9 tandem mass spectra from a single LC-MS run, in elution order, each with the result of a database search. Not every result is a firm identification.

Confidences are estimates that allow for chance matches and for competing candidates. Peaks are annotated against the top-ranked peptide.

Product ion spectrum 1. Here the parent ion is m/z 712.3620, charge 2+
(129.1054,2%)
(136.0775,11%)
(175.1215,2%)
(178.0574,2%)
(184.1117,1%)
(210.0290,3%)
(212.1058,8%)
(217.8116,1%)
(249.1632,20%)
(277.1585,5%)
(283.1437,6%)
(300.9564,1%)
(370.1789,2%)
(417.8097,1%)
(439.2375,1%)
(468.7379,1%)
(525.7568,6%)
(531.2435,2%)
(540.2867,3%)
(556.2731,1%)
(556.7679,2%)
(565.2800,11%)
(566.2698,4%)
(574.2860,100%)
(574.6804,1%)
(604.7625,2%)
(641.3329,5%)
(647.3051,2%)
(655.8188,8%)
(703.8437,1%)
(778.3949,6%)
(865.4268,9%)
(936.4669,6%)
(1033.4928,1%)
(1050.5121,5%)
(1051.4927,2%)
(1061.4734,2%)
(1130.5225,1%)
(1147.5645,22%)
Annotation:
136.08  Imm-Y
175.12  y1+
184.11  int PN-CO
212.11  int PN
249.16  a2+
277.16  b2+
283.14  int PNA
370.18  int PNAS
439.24  y3+
468.74  y8++
525.76  y9++
540.29  y4+
565.28  y10-H2O++
574.29  y10++
641.33  y5+
647.31  y11-NH3++
655.82  y11++
703.84  prec-NH3++
778.39  y6+
865.43  y7+
936.47  y8+
1033.49  y9-NH3+
1050.51  y9+
1147.56  y10+
Best hit: LYPNASHTTTYR 99%

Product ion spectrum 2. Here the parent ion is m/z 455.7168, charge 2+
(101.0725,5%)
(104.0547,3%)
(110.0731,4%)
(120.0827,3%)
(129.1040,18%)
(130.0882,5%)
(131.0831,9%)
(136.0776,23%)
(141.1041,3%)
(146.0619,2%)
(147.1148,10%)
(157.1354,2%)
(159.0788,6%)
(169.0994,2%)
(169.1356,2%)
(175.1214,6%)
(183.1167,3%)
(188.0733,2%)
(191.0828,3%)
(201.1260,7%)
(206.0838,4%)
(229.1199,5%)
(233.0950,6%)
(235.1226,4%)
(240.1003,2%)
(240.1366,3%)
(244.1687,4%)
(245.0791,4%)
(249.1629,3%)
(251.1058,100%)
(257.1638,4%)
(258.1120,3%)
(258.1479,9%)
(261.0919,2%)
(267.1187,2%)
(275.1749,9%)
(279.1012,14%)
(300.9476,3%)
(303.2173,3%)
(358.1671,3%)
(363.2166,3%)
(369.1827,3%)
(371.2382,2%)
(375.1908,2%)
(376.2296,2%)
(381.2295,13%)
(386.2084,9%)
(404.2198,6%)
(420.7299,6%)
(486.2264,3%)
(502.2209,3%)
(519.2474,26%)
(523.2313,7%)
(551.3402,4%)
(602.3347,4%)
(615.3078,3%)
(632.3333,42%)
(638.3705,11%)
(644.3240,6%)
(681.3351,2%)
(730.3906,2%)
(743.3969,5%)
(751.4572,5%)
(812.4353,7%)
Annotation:
101.07  Imm-Q
129.10  y1-H2O+
130.09  y1-NH3+
136.08  Imm-Y
147.11  y1+
201.13  int LD-CO
229.12  int LD
240.10  int EQ-H2O
245.08  int DE
251.11  a2+
257.16  y2-H2O+
258.11  int EQ
258.15  y2-NH3+
261.09  b2-H2O+
275.17  y2+
279.10  b2+
358.17  int LDE
386.21  y3-H2O+
404.22  y3+
486.23  int LDEQ
502.22  y4-NH3+
519.25  y4+
615.31  y5-NH3+
632.33  y5+
Best hit: DYLDEQK 99%
Probable second peptide in the scan: SALSGIPHK [z=2] - b2+ 159.08, y3+ 381.23, y5+ 551.34, y6+ 638.37, y7+ 751.46

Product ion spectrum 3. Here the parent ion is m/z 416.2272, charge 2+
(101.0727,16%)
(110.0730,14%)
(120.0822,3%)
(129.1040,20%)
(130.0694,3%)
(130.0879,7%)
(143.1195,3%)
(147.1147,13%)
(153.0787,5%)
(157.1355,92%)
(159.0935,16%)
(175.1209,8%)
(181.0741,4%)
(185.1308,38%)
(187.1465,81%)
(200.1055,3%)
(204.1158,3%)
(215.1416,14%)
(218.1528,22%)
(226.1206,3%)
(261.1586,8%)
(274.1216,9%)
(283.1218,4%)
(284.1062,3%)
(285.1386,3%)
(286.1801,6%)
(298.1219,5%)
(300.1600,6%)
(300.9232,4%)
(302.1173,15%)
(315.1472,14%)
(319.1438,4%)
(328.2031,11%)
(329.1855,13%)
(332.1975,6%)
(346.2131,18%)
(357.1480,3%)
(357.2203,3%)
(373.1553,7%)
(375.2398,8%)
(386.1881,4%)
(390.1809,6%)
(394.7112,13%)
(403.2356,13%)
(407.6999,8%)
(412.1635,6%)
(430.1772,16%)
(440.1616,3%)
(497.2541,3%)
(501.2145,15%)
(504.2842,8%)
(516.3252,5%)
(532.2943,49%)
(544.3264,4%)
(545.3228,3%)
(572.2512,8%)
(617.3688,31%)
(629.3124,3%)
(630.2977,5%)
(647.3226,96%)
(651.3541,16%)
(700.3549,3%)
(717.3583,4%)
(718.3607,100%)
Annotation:
101.07  Imm-Q
129.10  y1-H2O+
130.09  y1-NH3+
147.11  y1+
157.14  a2+
159.09  Imm-W
185.13  b2+
200.11  int QA
218.15  y2+
274.12  int DW-CO
300.16  b3+
302.12  int DW
315.15  int WQ
328.20  y3-H2O+
329.19  y3-NH3+
346.21  y3+
373.16  int ADW
386.19  int WQA
430.18  int DWQ
501.21  int ADWQ
532.29  y4+
629.31  y5-H2O+
630.30  y5-NH3+
647.32  y5+
700.35  y6-H2O+
718.36  y6+
Best hit: LADWQAK 99%

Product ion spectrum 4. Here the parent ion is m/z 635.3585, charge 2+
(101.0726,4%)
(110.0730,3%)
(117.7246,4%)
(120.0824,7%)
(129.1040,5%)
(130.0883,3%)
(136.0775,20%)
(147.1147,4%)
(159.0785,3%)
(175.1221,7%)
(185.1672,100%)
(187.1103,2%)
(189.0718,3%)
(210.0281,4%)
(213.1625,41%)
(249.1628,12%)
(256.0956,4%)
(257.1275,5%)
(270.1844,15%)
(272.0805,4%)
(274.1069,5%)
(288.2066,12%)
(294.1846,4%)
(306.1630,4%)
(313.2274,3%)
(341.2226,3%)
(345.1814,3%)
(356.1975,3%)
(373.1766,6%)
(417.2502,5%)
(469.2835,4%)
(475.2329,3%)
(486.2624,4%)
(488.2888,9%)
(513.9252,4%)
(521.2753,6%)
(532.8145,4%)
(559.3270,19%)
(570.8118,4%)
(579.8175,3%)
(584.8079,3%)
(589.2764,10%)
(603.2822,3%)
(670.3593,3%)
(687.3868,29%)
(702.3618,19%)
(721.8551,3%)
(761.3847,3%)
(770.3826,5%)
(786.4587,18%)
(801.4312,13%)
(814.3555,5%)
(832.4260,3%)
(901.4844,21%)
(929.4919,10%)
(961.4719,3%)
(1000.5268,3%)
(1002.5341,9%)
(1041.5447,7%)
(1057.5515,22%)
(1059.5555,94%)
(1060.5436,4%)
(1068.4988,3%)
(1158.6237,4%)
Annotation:
101.07  Imm-Q
175.12  y1+
185.17  a2+
213.16  b2+
257.13  int GAQ
270.18  b3+
313.23  a4+
341.22  b4+
356.20  int GAQV
469.28  b5+
475.23  y4+
589.28  y5+
702.36  y6+
801.43  y7+
929.49  y8+
1000.53  y9+
1057.55  y10+
Best hit: VLGAQVLNENGR 99%

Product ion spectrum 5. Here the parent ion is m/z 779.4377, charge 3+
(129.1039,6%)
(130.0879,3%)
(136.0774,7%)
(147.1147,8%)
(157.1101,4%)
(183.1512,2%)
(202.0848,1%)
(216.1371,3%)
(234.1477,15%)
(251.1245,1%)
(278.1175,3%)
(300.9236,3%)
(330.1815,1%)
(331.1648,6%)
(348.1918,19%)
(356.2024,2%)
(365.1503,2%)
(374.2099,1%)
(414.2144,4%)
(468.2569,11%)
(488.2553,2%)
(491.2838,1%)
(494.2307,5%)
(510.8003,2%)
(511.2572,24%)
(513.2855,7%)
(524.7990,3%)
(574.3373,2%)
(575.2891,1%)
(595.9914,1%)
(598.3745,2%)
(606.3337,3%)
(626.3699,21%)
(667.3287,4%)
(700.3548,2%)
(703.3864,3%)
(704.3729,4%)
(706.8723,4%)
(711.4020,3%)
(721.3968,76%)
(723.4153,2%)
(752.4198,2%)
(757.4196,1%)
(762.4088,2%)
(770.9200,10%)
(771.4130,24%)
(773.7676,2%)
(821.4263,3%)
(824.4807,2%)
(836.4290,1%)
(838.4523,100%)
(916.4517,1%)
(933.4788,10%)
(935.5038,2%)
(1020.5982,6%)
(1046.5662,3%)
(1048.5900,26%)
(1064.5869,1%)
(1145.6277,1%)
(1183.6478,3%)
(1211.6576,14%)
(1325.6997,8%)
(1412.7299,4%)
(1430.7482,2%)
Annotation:
157.11  y1-H2O+
356.20  y6++
524.80  y9-NH3++
574.34  y5+
711.40  y6+
773.77  prec-NH3+++
824.48  y7+
1048.59  y9-NH3+
Best hit: KLQSQQQTLSEQLIHAQTVR 60%; none of these 40%
Probable second peptide in the scan: RQEVLPDPIYNSK [z=2] - y1+ 147.11, y2+ 234.15, y3+ 348.19, b3+ 414.21, y4+ 511.26, b4+ 513.29, b5+ 626.37, y6+ 721.40, y7+ 836.43, b7+ 838.45, y8+ 933.48, b8+ 935.50, y9+ 1046.57, y10+ 1145.63, b10+ 1211.66, b11+ 1325.70, b12+ 1412.73

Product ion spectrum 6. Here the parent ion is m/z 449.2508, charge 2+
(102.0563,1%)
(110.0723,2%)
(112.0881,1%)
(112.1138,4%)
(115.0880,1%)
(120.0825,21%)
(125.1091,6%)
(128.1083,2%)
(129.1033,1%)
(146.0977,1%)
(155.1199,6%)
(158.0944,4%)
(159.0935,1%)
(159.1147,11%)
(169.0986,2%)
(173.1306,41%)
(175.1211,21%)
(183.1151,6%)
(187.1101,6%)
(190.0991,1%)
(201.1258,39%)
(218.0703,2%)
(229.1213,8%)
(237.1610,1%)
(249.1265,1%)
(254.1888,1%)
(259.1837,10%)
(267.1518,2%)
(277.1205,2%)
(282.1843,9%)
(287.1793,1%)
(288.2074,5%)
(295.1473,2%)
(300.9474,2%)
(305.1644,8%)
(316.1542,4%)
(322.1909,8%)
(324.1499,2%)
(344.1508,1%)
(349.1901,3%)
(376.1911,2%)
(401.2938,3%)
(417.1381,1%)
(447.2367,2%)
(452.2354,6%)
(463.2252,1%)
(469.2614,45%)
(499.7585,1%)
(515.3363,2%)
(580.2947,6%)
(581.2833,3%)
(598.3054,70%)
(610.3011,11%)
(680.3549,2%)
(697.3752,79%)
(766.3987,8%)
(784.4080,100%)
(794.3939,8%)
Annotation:
102.06  Imm-E
112.09  Imm-R-NH3
120.08  Imm-F
158.09  y1-NH3+
159.11  int SV-CO
169.10  int SV-H2O
173.13  a2+
175.12  y1+
183.12  b2-H2O+
187.11  int SV
201.13  b2+
229.12  int VE
249.13  int EF-CO
267.15  int FF-CO
277.12  int EF
282.18  b3-H2O+
295.15  int FF
305.16  y2-NH3+
316.15  int SVE
322.19  y2+
349.19  y5++
376.19  int VEF
452.24  y3-NH3+
463.23  int SVEF
469.26  y3+
580.29  y4-H2O+
581.28  y4-NH3+
598.31  y4+
680.35  y5-NH3+
697.38  y5+
766.40  y6-H2O+
784.41  y6+
Best hit: LSVEFFR 99%

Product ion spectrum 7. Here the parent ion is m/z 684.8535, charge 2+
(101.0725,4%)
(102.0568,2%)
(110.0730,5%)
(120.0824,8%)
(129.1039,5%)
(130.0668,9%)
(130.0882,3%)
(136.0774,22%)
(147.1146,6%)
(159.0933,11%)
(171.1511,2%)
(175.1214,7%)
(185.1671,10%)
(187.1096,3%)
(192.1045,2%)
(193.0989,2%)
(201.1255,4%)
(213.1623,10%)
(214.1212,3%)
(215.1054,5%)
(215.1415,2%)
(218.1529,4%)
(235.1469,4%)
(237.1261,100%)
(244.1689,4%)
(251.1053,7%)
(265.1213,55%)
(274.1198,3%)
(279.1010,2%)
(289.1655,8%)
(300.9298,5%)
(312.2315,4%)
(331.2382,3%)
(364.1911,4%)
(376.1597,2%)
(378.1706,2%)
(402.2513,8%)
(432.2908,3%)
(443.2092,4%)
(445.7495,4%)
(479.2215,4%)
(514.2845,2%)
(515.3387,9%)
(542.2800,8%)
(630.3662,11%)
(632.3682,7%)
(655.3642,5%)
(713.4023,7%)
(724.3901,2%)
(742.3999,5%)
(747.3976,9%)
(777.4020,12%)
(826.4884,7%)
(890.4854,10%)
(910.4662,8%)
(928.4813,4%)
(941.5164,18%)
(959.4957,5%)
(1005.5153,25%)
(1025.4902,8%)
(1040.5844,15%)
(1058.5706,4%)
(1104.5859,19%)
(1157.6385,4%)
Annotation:
136.08  Imm-Y
175.12  y1+
187.11  int VD-CO
215.11  int VD
237.13  a2+
265.12  b2+
289.17  y2+
364.19  b3+
376.16  int DLM[+15.9949]
378.17  int YVD
402.25  y3+
445.75  y7++
479.22  b4+
515.34  y4+
630.37  y5+
713.40  y6-CH4SO+
777.40  y6+
826.49  y7-CH4SO+
890.49  y7+
941.52  y8-CH4SO+
1005.52  y8+
1040.58  y9-CH4SO+
1104.59  y9+
Best hit: TYVDLM[+15.9949]DLLNR 99%

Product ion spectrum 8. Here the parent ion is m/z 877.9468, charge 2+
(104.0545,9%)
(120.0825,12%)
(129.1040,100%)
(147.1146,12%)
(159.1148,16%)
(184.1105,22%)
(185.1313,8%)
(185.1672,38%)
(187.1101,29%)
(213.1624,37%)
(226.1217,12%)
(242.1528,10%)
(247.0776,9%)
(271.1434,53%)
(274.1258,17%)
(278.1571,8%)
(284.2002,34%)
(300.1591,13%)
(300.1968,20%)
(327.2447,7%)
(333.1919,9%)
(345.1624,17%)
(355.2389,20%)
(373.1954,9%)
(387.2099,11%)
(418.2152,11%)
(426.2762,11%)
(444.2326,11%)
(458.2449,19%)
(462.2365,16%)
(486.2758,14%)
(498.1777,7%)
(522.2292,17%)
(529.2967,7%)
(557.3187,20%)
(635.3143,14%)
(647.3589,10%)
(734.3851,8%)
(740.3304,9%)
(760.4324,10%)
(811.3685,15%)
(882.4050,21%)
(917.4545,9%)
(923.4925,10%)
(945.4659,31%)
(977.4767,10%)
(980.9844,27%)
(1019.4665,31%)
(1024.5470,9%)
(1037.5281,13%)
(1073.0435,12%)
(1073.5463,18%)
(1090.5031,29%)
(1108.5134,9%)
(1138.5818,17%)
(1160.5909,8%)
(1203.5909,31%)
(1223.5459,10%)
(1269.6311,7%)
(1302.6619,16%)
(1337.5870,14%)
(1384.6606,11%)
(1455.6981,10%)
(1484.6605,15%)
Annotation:
104.05  Imm-M
129.10  y1-H2O+
147.11  y1+
159.11  a2+
187.11  b2+
300.16  int IAD
300.20  b3+
635.31  y11++
760.43  y7+
923.49  y8+
1024.55  y9+
1138.58  y10+
1269.63  y11+
1384.66  y12+
1455.70  y13+
Best hit: SVIADMNTYINDSLAK 99%
Probable second peptide in the scan: IVAAMALAGSENSLVLAHAAYDETGR [z=3] - b2+ 213.16, b3+ 284.20, y3+ 333.19, b4+ 355.24, y4+ 462.24, b6+ 557.32, y6+ 740.33, y7+ 811.37, y8+ 882.41, y9+ 1019.47, y10+ 1090.50, y11+ 1203.59, y12+ 1302.66

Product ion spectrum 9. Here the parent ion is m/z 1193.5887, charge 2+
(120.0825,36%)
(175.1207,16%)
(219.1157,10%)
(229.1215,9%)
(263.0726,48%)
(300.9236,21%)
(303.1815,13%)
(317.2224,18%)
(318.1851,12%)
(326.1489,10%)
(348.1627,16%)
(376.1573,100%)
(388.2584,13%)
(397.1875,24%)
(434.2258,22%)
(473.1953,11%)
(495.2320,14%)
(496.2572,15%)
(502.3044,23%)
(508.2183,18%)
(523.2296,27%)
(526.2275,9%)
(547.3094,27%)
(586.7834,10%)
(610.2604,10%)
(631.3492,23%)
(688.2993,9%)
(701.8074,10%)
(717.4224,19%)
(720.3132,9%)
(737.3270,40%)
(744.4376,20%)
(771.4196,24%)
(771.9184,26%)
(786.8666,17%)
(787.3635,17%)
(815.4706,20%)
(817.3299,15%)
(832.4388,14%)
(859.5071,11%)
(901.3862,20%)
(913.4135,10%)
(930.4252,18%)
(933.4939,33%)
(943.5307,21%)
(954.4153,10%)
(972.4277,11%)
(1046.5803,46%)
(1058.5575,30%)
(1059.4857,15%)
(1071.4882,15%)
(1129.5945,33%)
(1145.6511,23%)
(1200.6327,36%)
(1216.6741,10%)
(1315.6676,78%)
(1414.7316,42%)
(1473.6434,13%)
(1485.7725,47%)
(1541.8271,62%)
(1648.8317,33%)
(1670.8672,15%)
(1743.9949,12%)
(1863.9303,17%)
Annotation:
120.08  Imm-F
229.12  int DL
263.07  b2+
317.22  y3+
348.16  a3+
376.16  b3+
388.26  y4+
495.23  a4+
502.30  y5+
523.23  b4+
610.26  b5+
631.35  y6+
720.31  b6-H2O+
744.44  y7+
815.47  y8+
901.39  b7+
943.53  y9+
954.42  b8-H2O+
972.43  b8+
1058.56  y10+
1071.49  b9+
1129.59  y11+
1200.63  y12+
1315.67  y13+
1414.73  y14+
1485.77  y15+
1648.83  y16+
1863.93  y18+
Best hit: M[+15.9949]DLFSQYAVDAADQALENAGLK 90%

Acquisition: The sample: material: bacterial cells; medium: meat simulation medium; time: exponential growth phase. Proteolysis was carried out with trypsin. The spectra come from Q Exactive HF-X, and fragmentation was by HCD.